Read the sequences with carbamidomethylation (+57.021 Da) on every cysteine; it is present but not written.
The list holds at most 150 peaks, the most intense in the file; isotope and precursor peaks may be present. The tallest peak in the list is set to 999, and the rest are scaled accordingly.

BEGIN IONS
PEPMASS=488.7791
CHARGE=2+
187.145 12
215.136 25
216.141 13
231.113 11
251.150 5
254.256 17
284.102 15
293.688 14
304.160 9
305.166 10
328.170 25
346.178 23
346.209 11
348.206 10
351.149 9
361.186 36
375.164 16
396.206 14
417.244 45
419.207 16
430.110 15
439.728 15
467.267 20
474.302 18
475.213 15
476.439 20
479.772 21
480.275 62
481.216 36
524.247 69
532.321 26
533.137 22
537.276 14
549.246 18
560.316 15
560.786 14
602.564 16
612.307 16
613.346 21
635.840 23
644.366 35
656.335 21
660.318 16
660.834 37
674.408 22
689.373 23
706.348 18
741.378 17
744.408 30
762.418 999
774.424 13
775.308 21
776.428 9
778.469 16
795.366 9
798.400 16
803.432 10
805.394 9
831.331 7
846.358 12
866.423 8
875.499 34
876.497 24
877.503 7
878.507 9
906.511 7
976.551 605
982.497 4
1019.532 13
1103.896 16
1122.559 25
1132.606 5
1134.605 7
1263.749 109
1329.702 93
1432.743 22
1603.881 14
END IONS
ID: TLMK[hydroxyisobutyryl]LER
P(correct): 85%
Modified residues: hydroxyisobutyrylation on K4 | Chemical formula: C42H77N11O13S | Monoisotopic mass: 975.5423 Da | Mass error: +1.4 ppm | Explained intensity: 59% | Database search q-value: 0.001 | Protein: Fucose mutarotase (Fuom, Q8R2K1)
Assigned peaks:
| m/z | ion |
|---|---|
| 187.145 | a2 |
| 215.136 | b2 |
| 304.160 | y2 |
| 328.170 | b3-H2O |
| 346.178 | b3 |
| 417.244 | y3 |
| 479.772 | precursor-H2O++ |
| 560.316 | b4 |
| 744.408 | y5-H2O |
| 762.418 | y5 |
| 875.499 | y6 |
| 876.497 | y6 13C |
| 877.503 | y6 13C2 |
| 976.551 | precursor |

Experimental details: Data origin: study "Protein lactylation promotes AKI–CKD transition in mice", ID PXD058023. Organism of origin: Mus musculus. Recorded for this sample: material: kidney. The digestion used trypsin. Acquisition was done on timsTOF Pro. Peaks come from MaxQuant's processed lists, in which most multiply charged fragments are given as 1+.